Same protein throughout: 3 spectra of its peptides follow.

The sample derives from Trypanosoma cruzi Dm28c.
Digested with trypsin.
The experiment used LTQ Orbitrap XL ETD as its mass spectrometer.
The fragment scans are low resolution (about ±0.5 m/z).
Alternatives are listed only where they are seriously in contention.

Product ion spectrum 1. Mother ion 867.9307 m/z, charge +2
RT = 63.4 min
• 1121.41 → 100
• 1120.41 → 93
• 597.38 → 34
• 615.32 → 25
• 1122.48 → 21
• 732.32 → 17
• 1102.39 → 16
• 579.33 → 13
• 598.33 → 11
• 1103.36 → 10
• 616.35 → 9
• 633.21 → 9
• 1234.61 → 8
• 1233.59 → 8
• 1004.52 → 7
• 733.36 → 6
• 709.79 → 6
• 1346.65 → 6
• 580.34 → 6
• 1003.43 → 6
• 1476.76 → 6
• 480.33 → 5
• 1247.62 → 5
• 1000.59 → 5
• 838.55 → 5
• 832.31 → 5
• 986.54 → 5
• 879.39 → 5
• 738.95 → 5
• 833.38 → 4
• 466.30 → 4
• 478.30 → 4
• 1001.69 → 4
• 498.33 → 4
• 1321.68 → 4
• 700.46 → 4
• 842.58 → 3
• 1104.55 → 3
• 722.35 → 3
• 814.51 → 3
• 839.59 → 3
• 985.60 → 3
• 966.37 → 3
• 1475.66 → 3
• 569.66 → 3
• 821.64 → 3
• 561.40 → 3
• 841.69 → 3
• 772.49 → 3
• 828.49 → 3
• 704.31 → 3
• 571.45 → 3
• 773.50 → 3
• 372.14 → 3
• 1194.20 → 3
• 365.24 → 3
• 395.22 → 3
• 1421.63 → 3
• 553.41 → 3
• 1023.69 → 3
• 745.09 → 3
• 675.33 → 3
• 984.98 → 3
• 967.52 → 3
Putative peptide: VTLTSLPGSFGGEVENQ, 99%
Identified fragments: y3-H2O = 372.14; b6-H2O = 597.38; b6-H2O M+1 = 598.33; b6 = 615.32; b6 M+1 = 616.35; y6 = 675.33; y7 = 732.32; y7 M+1 = 733.36; a9 = 828.49; y8 = 879.39; y9 = 966.37; y9 M+1 = 967.52; b10 = 1003.43; y11-H2O = 1102.39; y11-H2O M+1 = 1103.36; y11 = 1120.41; y12 = 1233.59; y14 = 1421.63

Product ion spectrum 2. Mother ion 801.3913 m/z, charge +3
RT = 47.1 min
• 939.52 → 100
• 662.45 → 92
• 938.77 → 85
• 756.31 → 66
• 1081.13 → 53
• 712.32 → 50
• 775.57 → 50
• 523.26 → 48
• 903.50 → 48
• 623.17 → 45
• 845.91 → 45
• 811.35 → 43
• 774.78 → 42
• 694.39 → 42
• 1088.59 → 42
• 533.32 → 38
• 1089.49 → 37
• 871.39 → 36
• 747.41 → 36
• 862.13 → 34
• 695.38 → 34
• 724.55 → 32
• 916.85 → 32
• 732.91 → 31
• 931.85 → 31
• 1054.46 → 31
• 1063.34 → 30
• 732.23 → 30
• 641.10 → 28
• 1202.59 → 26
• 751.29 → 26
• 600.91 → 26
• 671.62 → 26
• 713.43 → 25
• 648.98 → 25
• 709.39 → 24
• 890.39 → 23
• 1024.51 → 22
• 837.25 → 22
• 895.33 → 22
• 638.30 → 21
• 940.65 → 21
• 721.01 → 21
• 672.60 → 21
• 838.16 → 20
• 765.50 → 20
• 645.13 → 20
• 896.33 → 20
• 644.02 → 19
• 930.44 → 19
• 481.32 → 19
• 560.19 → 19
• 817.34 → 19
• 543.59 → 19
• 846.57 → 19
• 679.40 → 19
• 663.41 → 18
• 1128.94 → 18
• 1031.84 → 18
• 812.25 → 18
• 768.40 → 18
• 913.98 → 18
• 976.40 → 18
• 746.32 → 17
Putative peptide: NPADATAAVQNM[Oxidation]NGQQIESSVLK, 99%
Identified fragments: y5 = 533.32; b12++ = 600.91; b13-H2O++ = 648.98; y6 = 662.45; y6 M+1 = 663.41; b8 = 712.32; b8 M+1 = 713.43; y13++ = 732.23; y7 = 775.57; b9 = 811.35; b9 M+1 = 812.25; y15++ = 845.91; b17-H2O++ = 862.13; b17++ = 871.39; y8 = 903.50; y17++ = 916.85; b10 = 939.52; b10 M+1 = 940.65; y10 = 1088.59; y11 = 1202.59

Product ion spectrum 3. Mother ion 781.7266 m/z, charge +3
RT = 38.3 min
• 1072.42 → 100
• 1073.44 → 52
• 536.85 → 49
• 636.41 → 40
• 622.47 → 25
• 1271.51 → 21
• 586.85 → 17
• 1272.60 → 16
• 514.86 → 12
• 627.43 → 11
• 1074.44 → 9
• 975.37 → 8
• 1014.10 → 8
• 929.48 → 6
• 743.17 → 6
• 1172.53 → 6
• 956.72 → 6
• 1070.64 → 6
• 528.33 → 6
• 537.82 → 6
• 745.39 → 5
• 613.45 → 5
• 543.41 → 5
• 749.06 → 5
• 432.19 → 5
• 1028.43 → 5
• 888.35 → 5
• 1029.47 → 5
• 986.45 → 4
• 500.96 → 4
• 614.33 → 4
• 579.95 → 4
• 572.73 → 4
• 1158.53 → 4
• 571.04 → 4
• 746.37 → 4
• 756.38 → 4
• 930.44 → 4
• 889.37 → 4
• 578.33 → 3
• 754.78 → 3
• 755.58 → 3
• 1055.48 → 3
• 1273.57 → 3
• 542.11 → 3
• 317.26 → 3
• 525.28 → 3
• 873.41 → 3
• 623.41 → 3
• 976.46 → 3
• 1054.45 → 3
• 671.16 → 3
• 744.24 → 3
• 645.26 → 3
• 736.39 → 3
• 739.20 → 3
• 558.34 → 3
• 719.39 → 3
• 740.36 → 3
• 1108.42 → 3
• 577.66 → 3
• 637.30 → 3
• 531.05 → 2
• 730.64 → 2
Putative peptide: KEEKDIGEVSGVPSNENVDIGK, 99%
Identified fragments: y3 = 317.26; y4 = 432.19; b9++ = 514.86; y10++ = 536.85; b11++ = 586.85; b12-H2O++ = 627.43; b12++ = 636.41; y6 = 645.26; y7-H2O = 756.38; y8 = 888.35; b8 = 929.48; b8 M+1 = 930.44; y9 = 975.37; y9 M+1 = 976.46; b9 = 1028.43; y10-H2O = 1054.45; y10 = 1072.42; y10 M+1 = 1073.44; b11 = 1172.53; b12 = 1271.51; b12 M+1 = 1272.60

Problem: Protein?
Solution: RRM domain-containing protein (TCDM_01271, V5BZ70).

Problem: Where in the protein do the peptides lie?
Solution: NPADATAAVQNMNGQQIESSVLK (90-112), KEEKDIGEVSGVPSNENVDIGK (219-240), VTLTSLPGSFGGEVENQ (241-257).

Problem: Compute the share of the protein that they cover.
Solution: Out of 257 residues, 62; that is 24%.